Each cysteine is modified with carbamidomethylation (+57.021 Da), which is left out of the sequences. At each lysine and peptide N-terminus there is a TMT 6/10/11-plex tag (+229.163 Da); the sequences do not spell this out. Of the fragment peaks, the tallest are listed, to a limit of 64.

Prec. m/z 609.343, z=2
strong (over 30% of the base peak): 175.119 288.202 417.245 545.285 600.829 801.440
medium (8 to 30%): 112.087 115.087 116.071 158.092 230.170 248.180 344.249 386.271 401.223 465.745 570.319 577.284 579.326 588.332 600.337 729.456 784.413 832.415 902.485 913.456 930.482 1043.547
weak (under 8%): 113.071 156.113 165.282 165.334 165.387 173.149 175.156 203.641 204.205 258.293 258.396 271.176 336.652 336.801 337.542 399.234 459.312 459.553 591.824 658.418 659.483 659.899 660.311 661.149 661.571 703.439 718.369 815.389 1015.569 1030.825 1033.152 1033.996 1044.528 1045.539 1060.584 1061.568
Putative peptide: RNSVDELR
Match confidence: 0.98
Chemical formula: C47[13C]4H89N16[15N]O17
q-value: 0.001
Taxon: Mus musculus
Assignments: y1 = 175.119; y2 = 288.202; y3 = 417.245; y6 = 718.369; y7 = 832.415; b1 = 386.271; b5 = 801.440; b5++ = 401.223; b6 = 930.482; b6++ = 465.745; y1-NH3 = 158.092; y2-NH3 = 271.176; y3-H2O = 399.234; y7-NH3 = 815.389; b3-NH3 = 570.319; b5-NH3 = 784.413; b6-NH3 = 913.456; a6 = 902.485; precursor-H2O++ = 600.337; precursor-NH3++ = 600.829; immonium R-NH3 = 112.087; cleaved tag = 230.170

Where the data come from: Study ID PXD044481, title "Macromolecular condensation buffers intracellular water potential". The material is from Mus musculus. Conditions of this sample: material: primary lung fibroblasts; tmt channels: control, hypoosmotic, hyperosmotic, low temperature, high temperature (duplicates) mixed in one run. Proteins were digested with trypsin. Spectra were recorded on Q Exactive using HCD fragmentation.